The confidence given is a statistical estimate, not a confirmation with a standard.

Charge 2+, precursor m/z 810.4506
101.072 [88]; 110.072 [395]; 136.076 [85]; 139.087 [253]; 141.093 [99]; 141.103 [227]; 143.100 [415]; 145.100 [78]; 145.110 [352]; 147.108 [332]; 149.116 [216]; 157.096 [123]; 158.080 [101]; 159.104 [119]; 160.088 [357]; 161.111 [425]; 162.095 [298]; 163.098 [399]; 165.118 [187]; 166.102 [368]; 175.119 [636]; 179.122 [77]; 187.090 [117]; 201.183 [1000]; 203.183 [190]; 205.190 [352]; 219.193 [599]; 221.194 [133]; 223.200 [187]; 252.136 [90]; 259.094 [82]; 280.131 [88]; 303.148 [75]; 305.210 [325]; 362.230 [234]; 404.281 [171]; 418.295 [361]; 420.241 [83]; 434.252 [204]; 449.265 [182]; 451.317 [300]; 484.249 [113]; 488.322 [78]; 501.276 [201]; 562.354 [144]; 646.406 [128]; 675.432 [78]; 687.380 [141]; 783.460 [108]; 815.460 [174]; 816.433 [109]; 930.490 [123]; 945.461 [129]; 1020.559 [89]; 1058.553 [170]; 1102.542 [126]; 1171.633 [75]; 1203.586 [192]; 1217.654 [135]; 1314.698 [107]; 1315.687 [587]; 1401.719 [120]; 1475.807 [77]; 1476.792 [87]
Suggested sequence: [iTRAQ8plex]-GSILEESVPSAAR
Match probability: 99%
Molecular formula: C62[13C]7H118N19[15N]O24 | Monoisotopic mass: 1618.8833 Da | Precursor error: +2.1 ppm | Matched intensity: 19% | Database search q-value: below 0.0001 | From protein: Signal-induced proliferation-associated 1 (A0A3Q1F6S7) | Taxon: Acanthochromis polyacanthus | Order not fixed by the main ion series: P9-A12
What each peak is: y1 at 175.119 | y5 at 501.276 | y7 at 687.380 | y8 at 816.433 | y9 at 945.461 | y10 at 1058.553 | y11 at 1171.633 | b1 at 362.230 | b2 at 449.265 | b3 at 562.354 | b4 at 675.432 | b7 at 1020.559 | y5-NH3 at 484.249 | cleaved tag at 305.210

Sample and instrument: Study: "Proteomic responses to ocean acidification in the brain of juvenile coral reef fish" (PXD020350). The sample was sourced from Acanthochromis polyacanthus. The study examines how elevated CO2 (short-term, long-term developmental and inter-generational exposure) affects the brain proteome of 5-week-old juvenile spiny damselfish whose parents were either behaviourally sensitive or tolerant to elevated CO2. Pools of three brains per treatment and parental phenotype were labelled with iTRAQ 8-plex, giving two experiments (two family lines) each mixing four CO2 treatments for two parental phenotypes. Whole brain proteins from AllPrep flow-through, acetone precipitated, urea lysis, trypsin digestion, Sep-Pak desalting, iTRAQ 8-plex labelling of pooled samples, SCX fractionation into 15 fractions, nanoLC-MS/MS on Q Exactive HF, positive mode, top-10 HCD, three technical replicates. Conditions of this sample: material: whole brain; time: juvenile, 5 weeks old; extract: protein, tryptic peptides, SCX fractionated; mixed channels: control and elevated CO2 (short-term, long-term, inter-generational) for sensitive and tolerant parental phenotypes. The protease here was trypsin. These spectra were measured on Q Exactive HF.